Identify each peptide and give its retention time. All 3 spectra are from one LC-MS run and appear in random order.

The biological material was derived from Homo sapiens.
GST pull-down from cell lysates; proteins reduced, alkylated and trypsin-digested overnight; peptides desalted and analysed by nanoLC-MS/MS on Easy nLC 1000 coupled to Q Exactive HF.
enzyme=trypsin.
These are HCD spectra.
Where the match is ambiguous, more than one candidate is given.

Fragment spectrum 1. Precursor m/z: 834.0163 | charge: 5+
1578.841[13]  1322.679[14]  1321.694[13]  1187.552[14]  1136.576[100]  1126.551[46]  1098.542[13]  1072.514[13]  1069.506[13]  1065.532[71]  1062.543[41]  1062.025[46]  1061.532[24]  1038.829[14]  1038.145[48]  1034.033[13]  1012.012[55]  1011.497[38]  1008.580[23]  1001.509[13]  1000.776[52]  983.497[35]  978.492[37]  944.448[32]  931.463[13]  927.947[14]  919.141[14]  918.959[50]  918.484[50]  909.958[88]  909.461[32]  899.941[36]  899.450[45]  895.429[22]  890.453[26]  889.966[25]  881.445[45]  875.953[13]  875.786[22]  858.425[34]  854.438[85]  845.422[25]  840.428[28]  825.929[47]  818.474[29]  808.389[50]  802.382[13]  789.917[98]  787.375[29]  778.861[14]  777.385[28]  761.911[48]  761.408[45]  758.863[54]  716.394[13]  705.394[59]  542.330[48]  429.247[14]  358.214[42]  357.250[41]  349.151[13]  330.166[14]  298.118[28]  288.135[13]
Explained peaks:
  357.250 y(3) +LPK
  542.330 y(5) +GQ
  705.394 y(6) +Y
  818.474 y(7) +L
  978.492 y(8) +C(+57.02)
  1065.532 y(9) +S
  1136.576 y(10) +A
  1321.694 y(11) +K(+57.02)
  761.408 y(13)²⁺ +SL
  1578.841 y(14) +G
  789.917 y(14)²⁺
  854.438 y(15)²⁺ +E
  918.484 y(16)²⁺ +Q
  1011.497 y(17)²⁺ +W
  1062.025 y(18)²⁺ +T
  1126.551 y(19)²⁺ +E
  358.214 b(3) +MLL
  429.247 b(4) +A
  944.448 b(9)
  758.863 b(13)²⁺
  808.389 b(14)²⁺ +V
  845.422 y(15)-H2O²⁺
  909.461 y(16)-H2O²⁺
  909.958 y(16)-NH3²⁺
  899.450 b(16)-H2O²⁺
  899.941 b(16)-NH3²⁺
  288.135 int TW
  330.166 int TVE
  349.151 int YGQ
  761.911 y(13)²⁺ isotope
Rank 1: MLLADQGQSWKEEVVTVETWQEGSLK(+57.02)ASC(+57.02)LYGQLPK
Confidence: fairly high
tR = 43.0 min

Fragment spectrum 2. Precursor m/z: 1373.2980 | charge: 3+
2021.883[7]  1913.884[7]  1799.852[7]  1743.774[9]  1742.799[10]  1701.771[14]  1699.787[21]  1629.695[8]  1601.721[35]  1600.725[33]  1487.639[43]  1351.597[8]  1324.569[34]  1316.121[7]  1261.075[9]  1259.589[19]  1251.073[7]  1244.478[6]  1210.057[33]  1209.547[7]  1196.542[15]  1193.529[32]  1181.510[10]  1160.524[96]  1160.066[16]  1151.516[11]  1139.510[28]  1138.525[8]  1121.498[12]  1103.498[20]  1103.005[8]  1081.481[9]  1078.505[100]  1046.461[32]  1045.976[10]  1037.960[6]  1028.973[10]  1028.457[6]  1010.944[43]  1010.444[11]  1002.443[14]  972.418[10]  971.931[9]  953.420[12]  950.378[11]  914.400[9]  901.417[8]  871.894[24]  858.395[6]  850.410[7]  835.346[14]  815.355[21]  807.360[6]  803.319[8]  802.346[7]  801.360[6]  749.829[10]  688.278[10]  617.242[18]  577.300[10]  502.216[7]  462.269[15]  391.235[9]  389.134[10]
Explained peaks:
  391.235 y(3) +FPK
  462.269 y(4) +A
  577.300 y(5) +D
  850.410 y(7) +C(+57.02)L
  1078.505 y(9) +PM
  1193.529 y(10) +D
  1324.569 y(11) +M
  1487.639 y(12) +Y
  1600.725 y(13) +L
  1699.787 y(14) +V
  1913.884 y(16) +DV
  802.346 b(7)
  901.417 b(8) +V
  1002.443 b(9) +T
  1139.510 b(10) +H
  1351.597 b(12) +PD
  749.829 b(13)²⁺ +F
  1629.695 b(14) +M
  815.355 b(14)²⁺
  1742.799 b(15) +L
  871.894 b(15)²⁺
  953.420 b(16)²⁺ +Y
  1010.944 b(17)²⁺ +D
  1046.461 b(18)²⁺ +A
  1103.005 b(19)²⁺ +L
  1160.524 b(20)²⁺ +D
  1210.057 b(21)²⁺ +V
  1259.589 b(22)²⁺ +V
  1316.121 b(23)²⁺ +L
  1121.498 b(10)-H2O
  1037.960 b(18)-NH3²⁺
  1151.516 b(20)-H2O²⁺
  1251.073 b(22)-NH3²⁺
  389.134 int PMC(+57.02)
  502.216 int PMC(+57.02)L
  617.242 int PMC(+57.02)LD
  688.278 int PMC(+57.02)LDA
  1103.498 b(19)²⁺ isotope
  1601.721 y(13) isotope
Rank 1: TYLN(+0.98)GDHVTHPDFMLYDALDVVLYMDPMC(+57.02)LDAFPK
Confidence: fairly high
tR = 51.4 min

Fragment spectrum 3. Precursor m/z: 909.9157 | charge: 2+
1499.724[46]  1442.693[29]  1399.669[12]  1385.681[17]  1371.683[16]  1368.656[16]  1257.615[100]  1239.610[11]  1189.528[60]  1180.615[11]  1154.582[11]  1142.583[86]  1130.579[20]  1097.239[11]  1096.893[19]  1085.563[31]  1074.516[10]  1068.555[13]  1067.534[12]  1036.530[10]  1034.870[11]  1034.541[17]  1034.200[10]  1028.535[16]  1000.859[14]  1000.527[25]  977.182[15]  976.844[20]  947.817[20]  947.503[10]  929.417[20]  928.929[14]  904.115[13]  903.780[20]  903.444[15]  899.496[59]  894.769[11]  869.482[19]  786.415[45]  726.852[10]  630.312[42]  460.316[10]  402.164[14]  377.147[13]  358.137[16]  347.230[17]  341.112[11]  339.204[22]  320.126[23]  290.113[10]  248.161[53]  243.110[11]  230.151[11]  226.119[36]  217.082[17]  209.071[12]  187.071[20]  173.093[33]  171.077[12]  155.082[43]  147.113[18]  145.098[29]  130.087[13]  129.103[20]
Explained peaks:
  630.312 y(6)
  786.415 y(7) +R
  899.496 y(8) +L
  1028.535 y(9) +E
  1085.563 y(10) +G
  1142.583 y(11) +G
  1257.615 y(12) +D
  1385.681 y(13) +Q
  1442.693 y(14) +G
  1499.724 y(15) +G
  320.126 b(3) +DGF
  377.147 b(4) +G
  1189.528 b(12)
  1399.669 b(14) +PL
  187.071 y(2)-H2O
  402.164 y(4)-H2O
  1239.610 y(12)-H2O
  1368.656 y(13)-NH3
  217.082 int SE
  243.110 int GGQ
  339.204 int PLQ
  358.137 int GGQD
Rank 1: DGFGGQDGGELRPLQSEG
Confidence: high
tR = 27.0 min